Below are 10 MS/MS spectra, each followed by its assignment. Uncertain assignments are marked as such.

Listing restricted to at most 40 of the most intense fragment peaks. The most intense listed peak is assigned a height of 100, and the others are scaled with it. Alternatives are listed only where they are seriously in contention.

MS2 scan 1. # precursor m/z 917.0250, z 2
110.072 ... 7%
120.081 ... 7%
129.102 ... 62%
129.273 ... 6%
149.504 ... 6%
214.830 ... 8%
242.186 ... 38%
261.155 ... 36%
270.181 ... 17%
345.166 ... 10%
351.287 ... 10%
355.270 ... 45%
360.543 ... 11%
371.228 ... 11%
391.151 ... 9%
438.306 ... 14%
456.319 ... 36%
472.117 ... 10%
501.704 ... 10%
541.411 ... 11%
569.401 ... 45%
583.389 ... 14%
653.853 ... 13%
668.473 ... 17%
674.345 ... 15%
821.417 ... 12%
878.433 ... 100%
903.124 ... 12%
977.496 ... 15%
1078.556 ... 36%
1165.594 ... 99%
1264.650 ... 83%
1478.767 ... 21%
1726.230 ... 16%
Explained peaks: imm F at 120.081; y1-H2O at 129.102; b2 at 242.186; y2 at 261.155; b3 at 355.270; b4-H2O at 438.306; b4 at 456.319; b5 at 569.401; b6 at 668.473; y6 at 674.345; y7 at 821.417; y8 at 878.433; y9 at 977.496; y10 at 1078.556; y11 at 1165.594; y12 at 1264.650; y14 at 1478.767
Shortlist:
1. LKLTIVSTVGFGDQINK, very strong

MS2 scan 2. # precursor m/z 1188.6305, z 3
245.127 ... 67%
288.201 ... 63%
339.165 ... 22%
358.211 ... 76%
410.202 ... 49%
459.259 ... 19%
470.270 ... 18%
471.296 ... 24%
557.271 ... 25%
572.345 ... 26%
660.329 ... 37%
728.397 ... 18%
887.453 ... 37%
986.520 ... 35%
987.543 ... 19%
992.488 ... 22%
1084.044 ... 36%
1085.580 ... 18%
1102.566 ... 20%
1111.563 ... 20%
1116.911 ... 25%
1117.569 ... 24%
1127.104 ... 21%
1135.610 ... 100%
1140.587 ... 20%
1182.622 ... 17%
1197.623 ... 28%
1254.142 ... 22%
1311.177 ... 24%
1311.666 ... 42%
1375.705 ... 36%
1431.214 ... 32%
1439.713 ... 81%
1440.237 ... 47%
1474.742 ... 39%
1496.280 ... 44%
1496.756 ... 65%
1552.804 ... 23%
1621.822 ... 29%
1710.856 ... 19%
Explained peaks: internal-PF at 245.127; y2 at 288.201; internal-PFI at 358.211; b4 at 459.259; internal-PFII at 471.296; b5 at 572.345; y6 at 660.329; internal-PFIIQE at 728.397; y8 at 887.453; y9 at 986.520; y21²⁺ at 1084.044; y10 at 1085.580; y31³⁺ at 1116.911; y22²⁺ at 1140.587; parent-NH3³⁺ at 1182.622; y23²⁺ at 1197.623; y24²⁺ at 1254.142; y25²⁺ at 1311.177; y26²⁺ at 1375.705; y27-NH3²⁺ at 1431.214; y13 at 1439.713; y28²⁺ at 1496.280; y14 at 1552.804; y16 at 1710.856
Shortlist:
1. LTPFIIQENLNLALNSASAIGC[Carbamidomethyl]HVVNIGAEDLR picked at isotope +1, moderate
2. LTPFIIQ[Deamidated]ENLNLALNSASAIGC[Carbamidomethyl]HVVNIGAEDLR, very weak
Deamidation and a 13C precursor both add about 1 Da.

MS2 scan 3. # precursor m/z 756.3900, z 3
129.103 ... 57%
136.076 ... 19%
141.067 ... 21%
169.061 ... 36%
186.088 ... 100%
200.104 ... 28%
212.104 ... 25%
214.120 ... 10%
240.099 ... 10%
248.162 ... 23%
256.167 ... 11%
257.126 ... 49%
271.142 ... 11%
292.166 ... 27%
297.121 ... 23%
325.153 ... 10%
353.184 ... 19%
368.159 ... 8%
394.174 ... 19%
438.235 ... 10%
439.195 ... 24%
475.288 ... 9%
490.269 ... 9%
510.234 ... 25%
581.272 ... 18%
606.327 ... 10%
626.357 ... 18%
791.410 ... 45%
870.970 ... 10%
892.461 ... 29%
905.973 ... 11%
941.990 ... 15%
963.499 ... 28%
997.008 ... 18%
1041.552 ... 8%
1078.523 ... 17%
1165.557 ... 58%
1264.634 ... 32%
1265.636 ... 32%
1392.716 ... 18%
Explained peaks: y1-H2O at 129.103; imm Y at 136.076; b2-NH3 at 169.061; b2 at 186.088; internal-AQ at 200.104; internal-AAA at 214.120; b3-NH3 at 240.099; y2 at 248.162; internal-AAL at 256.167; b3 at 257.126; internal-AQA at 271.142; internal-YK at 292.166; b4-NH3 at 368.159; b5-NH3 at 439.195; y4 at 475.288; b6-NH3 at 510.234; b7-NH3 at 581.272; y5 at 606.327; y7 at 791.410; y8 at 892.461; y17²⁺ at 905.973; y9 at 963.499; y19-NH3²⁺ at 997.008; y10 at 1078.523; y11 at 1165.557; y12 at 1264.634; y12 isotope at 1265.636; y13 at 1392.716
Shortlist:
1. ANAQAAALYKVSDATGQMNLTK picked at isotope +1, moderate
2. ANAQ[Deamidated]AAALYKVSDATGQMNLTK, very weak
Deamidation and a 13C precursor both add about 1 Da.

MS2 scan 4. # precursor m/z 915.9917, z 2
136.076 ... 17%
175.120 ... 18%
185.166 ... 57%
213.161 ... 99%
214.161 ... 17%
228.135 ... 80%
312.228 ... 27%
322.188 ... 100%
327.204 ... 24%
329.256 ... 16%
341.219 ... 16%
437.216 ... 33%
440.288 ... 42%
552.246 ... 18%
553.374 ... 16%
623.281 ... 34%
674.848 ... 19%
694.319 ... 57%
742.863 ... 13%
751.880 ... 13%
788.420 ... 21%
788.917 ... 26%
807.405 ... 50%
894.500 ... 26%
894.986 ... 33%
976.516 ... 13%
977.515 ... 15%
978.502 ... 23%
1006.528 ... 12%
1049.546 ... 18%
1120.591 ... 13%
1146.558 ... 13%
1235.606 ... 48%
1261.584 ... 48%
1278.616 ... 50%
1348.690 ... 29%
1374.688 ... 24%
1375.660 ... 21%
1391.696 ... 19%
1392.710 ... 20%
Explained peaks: y1 at 175.120; y2 at 322.188; y3 at 437.216; y4 at 552.246; y5 at 623.281; y12²⁺ at 674.848; y6 at 694.319; y7 at 807.405; y9 at 1006.528; y11 at 1235.606; y12 at 1348.690
Shortlist:
1. [Acetyl]-LVVEIDNAKLAADDFR, strong

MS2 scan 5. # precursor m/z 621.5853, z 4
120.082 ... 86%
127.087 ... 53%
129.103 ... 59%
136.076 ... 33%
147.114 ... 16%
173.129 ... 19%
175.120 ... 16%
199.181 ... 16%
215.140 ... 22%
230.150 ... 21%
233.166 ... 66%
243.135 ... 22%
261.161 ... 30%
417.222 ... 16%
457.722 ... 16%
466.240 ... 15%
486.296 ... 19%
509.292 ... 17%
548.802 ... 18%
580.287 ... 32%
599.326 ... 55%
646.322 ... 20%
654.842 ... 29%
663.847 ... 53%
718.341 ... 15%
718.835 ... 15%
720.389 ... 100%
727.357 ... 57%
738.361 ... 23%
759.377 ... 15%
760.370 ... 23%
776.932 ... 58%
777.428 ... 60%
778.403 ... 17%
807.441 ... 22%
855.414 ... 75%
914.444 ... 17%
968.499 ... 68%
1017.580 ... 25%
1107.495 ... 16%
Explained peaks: imm F at 120.082; imm Y at 136.076; y1 at 175.120; internal-LE-CO at 215.140; internal-TK at 230.150; internal-LE at 243.135; y3 at 417.222; b7-NH3²⁺ at 457.722; b7²⁺ at 466.240; y8²⁺ at 548.802; y4 at 580.287; y9²⁺ at 599.326; y10-H2O²⁺ at 654.842; y10²⁺ at 663.847; y11²⁺ at 720.389; y5 at 727.357; y12²⁺ at 776.932; y12²⁺ isotope at 777.428; y6 at 855.414; b7-NH3 at 914.444; y7 at 968.499
Shortlist:
1. [Carbamyl]-FLEQQNKLLETKLQFYQNR, weak
2. FLEQQNK[Carbamyl]LLETKLQFYQNR, weak
These differ only in where the modification sits.

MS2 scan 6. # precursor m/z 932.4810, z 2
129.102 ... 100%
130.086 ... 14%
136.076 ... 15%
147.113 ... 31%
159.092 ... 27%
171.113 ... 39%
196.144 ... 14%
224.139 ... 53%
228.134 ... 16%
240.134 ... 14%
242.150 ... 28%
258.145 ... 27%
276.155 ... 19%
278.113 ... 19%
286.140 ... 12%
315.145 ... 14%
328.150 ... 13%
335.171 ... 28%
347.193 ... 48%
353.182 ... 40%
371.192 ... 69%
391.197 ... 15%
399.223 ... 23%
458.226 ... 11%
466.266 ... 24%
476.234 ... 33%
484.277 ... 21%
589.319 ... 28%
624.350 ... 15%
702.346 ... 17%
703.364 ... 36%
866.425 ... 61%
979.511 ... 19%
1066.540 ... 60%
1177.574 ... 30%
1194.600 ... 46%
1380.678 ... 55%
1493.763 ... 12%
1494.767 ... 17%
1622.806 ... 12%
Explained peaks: y1-H2O at 129.102; y1-NH3 at 130.086; imm Y at 136.076; y1 at 147.113; imm W at 159.092; b2-H2O at 224.139; internal-NL at 228.134; b2 at 242.150; y2-H2O at 258.145; y2 at 276.155; internal-YN at 278.113; internal-WQ at 315.145; y3 at 347.193; b3-H2O at 353.182; b3 at 371.192; internal-IYN at 391.197; y4-H2O at 458.226; b4-H2O at 466.266; y4 at 476.234; b4 at 484.277; y5 at 589.319; y6 at 703.364; y7 at 866.425; y8 at 979.511; y9 at 1066.540; y10-NH3 at 1177.574; y10 at 1194.600; y11 at 1380.678; y12 at 1493.763; y12 isotope at 1494.767; y13 at 1622.806
Shortlist:
1. [Acetyl]-AKELWQSIYNLEAEK, very strong

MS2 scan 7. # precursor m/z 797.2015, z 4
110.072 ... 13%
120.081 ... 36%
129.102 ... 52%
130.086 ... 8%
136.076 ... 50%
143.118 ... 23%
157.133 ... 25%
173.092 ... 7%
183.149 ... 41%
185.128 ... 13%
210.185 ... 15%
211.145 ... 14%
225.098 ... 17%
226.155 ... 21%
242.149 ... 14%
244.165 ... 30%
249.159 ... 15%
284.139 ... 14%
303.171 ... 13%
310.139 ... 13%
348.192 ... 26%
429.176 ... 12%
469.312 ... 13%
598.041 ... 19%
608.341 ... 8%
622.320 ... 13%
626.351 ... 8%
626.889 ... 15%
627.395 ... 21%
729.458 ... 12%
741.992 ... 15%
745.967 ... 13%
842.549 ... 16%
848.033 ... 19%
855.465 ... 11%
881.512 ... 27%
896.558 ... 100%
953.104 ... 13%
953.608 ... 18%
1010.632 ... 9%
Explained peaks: imm F at 120.081; imm Y at 136.076; a2 at 157.133; internal-LP-CO at 183.149; b2 at 185.128; internal-LP at 211.145; internal-LQ at 242.149; internal-PPD at 310.139; b3 at 348.192; y16³⁺ at 598.041; internal-PPDIGK at 608.341; y6 at 729.458; y13²⁺ at 741.992; y7 at 842.549; y15²⁺ at 848.033; y16²⁺ at 896.558; y17²⁺ at 953.104; y8-NH3 at 953.608
Shortlist:
1. ALYLSDNDFEILPPDIGKLTKLQILSLR, strong

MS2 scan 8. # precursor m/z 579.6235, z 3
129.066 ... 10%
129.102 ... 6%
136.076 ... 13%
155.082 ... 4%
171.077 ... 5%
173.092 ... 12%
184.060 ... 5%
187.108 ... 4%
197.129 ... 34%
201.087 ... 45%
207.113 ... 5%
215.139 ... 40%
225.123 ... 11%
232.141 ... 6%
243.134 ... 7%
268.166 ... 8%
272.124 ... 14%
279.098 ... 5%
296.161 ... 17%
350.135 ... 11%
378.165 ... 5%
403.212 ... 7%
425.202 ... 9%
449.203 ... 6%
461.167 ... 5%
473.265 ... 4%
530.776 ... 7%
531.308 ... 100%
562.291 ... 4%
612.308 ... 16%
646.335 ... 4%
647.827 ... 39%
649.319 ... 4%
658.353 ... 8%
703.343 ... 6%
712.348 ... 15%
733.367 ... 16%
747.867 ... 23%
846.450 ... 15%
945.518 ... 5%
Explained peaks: imm Y at 136.076; internal-AE-CO at 173.092; internal-AE at 201.087; a2 at 215.139; b2-H2O at 225.123; b2 at 243.134; internal-AEA at 272.124; internal-YD at 279.098; b3-H2O at 296.161; internal-AYD at 350.135; internal-YDV at 378.165; b4-H2O at 425.202; internal-AYDV at 449.203; y8²⁺ at 473.265; y9²⁺ at 530.776; y4 at 531.308; y10²⁺ at 612.308; y5 at 646.335; y11²⁺ at 647.827; y12-H2O²⁺ at 703.343; y12²⁺ at 712.348; y6 at 733.367; y13²⁺ at 747.867; y7 at 846.450; y8 at 945.518
Shortlist:
1. Q[Deamidated]IAEAYDVLSDPMKR, very strong

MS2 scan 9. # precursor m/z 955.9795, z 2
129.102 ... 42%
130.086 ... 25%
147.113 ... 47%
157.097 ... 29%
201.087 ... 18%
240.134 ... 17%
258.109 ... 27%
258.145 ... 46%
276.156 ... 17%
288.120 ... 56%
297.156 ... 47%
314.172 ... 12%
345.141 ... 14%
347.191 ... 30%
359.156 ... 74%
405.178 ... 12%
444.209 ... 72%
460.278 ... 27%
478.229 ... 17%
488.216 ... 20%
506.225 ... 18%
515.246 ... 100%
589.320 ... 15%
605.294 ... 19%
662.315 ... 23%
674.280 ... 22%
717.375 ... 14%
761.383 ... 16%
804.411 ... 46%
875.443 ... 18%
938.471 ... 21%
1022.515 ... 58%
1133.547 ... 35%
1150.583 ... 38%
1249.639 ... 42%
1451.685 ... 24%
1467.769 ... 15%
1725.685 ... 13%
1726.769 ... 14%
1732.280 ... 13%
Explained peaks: a1 at 129.102; y1-NH3 at 130.086; y1 at 147.113; b1 at 157.097; internal-EA at 201.087; b2-H2O at 240.134; internal-QE at 258.109; b2 at 258.145; y2 at 276.156; internal-TGE at 288.120; b3-H2O at 297.156; internal-ELA at 314.172; internal-SQE at 345.141; y3 at 347.191; internal-TGEA at 359.156; internal-GEAF at 405.178; b4 at 444.209; y4 at 460.278; b5 at 515.246; y5 at 589.320; b6 at 662.315; y6 at 717.375; b7 at 761.383; y7 at 804.411; y8 at 875.443; y9 at 1022.515; y10-NH3 at 1133.547; y10 at 1150.583; y11 at 1249.639; b13 at 1451.685
Shortlist:
1. [Carbamyl]-ITGEAFVQFASQELAEK, very strong

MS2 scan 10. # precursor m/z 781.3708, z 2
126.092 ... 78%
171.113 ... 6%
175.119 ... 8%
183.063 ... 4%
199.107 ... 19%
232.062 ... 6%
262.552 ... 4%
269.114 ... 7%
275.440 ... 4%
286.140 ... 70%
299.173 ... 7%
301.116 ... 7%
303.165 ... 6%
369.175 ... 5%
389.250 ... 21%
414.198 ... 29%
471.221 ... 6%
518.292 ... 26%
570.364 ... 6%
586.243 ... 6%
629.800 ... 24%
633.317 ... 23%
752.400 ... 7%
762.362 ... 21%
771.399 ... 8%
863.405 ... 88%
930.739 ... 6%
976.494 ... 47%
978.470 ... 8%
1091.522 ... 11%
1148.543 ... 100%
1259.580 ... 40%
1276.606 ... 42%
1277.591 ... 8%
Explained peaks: y1 at 175.119; b2-NH3 at 269.114; b2 at 286.140; internal-QGD at 301.116; y3 at 389.250; b3 at 414.198; b4 at 471.221; y4 at 518.292; b5 at 586.243; y11-H2O²⁺ at 629.800; y5 at 633.317; y6 at 762.362; y7 at 863.405; y8 at 976.494; y9 at 1091.522; y10 at 1148.543; y11-NH3 at 1259.580; y11 at 1276.606
Shortlist:
1. [Acetyl]-DKQGDITEDETIR, very strong

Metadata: The sample comes from Homo sapiens. The protease used was trypsin. Fragmentation technique: HCD.